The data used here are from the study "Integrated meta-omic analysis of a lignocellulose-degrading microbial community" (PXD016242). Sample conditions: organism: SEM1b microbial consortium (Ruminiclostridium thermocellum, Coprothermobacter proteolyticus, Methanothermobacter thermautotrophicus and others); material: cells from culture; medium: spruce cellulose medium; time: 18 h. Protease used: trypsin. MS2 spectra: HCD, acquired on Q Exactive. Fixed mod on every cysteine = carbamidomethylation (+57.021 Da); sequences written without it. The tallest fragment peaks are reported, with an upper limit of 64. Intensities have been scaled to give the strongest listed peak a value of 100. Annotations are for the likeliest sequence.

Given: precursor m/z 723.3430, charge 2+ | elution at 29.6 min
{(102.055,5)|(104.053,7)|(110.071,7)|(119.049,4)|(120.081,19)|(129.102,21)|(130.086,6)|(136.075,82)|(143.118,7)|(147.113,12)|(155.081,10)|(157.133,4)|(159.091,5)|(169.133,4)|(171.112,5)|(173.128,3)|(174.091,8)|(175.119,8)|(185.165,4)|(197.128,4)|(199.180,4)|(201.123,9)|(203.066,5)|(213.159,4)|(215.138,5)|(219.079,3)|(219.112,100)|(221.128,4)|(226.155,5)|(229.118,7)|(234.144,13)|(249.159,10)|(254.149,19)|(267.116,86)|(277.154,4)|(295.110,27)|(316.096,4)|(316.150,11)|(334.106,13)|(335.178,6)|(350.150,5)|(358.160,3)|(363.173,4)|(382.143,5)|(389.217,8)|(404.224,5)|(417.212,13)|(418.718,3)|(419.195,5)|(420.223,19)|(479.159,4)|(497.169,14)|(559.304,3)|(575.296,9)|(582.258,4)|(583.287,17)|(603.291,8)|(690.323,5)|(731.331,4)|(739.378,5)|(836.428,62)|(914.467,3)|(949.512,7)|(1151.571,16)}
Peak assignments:
- 267.116: a2
- 136.075: Y immonium
- 836.428: y7
- 295.110: b2
- 129.102: y1-H2O
- 420.223: y3
- 254.149: int(PGV)
- 583.287: y4
- 1151.571: y10
- 497.169: b4
- 417.212: int(PGVY)
- 334.106: int(MSD)
- 234.144: y2
- 147.113: y1
- 316.150: int(SDI)
- 155.081: int(PG)
- 201.123: int(DI-CO)
- 603.291: int(PGVYW)
- 949.512: y8
- 104.053: M immonium
- 229.118: int(DI)
- 130.086: y1-NH3
- 690.323: int(PGVYWS)
- 350.150: int(YW)
- 739.378: y6
- 382.143: b3
- 159.091: W immonium
- 203.066: int(SD)
- 316.096: int(MSD-H2O)
- 479.159: b4-H2O
- 418.718: y7^2
- 219.079: int(MS)
Match: YMSDIPGVYWSK - 99%
Formula: C68H96N14O19S
Backbone bonds with an ion: 9 of 11
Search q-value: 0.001
Protein: Aminotransferase, class I (COPRO5265_0556, B5Y814)
Species: Coprothermobacter proteolyticus
Precursor neutral mass: 1444.671 Da
Stretches of unproven order: Y1-M2, G7-V8